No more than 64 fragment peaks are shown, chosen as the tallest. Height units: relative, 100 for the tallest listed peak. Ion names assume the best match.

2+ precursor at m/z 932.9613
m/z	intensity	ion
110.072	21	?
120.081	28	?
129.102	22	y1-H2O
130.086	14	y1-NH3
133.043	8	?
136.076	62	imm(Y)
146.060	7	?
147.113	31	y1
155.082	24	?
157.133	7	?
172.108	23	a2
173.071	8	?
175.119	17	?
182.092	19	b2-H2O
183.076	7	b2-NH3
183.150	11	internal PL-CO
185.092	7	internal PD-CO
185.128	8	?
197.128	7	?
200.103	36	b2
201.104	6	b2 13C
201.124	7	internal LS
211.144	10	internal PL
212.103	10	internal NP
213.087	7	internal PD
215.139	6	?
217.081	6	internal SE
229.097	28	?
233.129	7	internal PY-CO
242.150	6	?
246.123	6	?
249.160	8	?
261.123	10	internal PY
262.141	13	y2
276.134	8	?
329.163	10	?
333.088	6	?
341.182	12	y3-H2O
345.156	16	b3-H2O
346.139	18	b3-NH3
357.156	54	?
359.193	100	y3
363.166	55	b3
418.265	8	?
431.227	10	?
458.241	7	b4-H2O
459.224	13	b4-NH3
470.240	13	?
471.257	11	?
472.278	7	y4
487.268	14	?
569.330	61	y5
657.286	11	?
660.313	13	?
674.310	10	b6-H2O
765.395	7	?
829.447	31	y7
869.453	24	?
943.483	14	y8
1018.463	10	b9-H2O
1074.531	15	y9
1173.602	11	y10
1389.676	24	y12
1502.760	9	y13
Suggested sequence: QAYLSEVMNPYPLPDK
Assignment confidence: 0.99
Monoisotopic mass: 1863.9077 Da
Precursor mass error: +0.2 ppm
Matched intensity: 66%
Backbone bonds with an ion: 12 of 15
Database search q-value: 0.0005
Order not fixed by the main ion series: Q1-A2, S5-E6, P10-Y11

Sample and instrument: Species in the dataset: Spodoptera frugiperda and Trichoplusia ni. Recorded for this sample: strain: Sf21; material: cells; extract: tryptic peptides, high pH reversed-phase prefractionated; method: MaxQuant Andromeda peak list, HCD FTMS. Proteins were proteolysed with trypsin. Charge deconvolution was applied to those fragments whose charge was readable.